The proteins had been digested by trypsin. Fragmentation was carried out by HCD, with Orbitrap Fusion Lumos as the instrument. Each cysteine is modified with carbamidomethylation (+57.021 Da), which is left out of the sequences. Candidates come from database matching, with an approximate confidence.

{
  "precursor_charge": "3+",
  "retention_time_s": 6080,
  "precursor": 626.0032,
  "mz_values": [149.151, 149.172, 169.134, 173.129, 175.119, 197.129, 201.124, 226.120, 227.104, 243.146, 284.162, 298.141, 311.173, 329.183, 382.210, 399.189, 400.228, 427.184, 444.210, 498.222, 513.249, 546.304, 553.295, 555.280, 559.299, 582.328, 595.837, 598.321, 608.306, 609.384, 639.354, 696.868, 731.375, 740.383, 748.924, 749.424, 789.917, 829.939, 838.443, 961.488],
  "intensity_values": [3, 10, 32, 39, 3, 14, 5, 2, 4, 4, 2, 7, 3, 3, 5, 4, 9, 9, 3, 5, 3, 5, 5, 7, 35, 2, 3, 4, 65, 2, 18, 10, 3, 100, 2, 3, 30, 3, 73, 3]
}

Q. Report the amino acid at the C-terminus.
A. It is arginine (R).

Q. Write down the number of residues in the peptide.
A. Its length is 17 residues.

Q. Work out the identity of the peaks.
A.
mz,ion
175.119,y1+
546.304,y9++
595.837,y10++
639.354,y11++
696.868,y12++
740.383,y13++
789.917,y14++
838.443,y15++
559.299,y15+++
201.124,b2+
961.488,y8-NH3+
731.375,y13-H2O++
173.129,a2+
169.134,int PV-CO
197.129,int PV
284.162,int PVS
399.189,int PVSD

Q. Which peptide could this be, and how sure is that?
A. SLPVSDSVLSGFEQRVR
Conf.: confident, 99%
Not ruled out: none close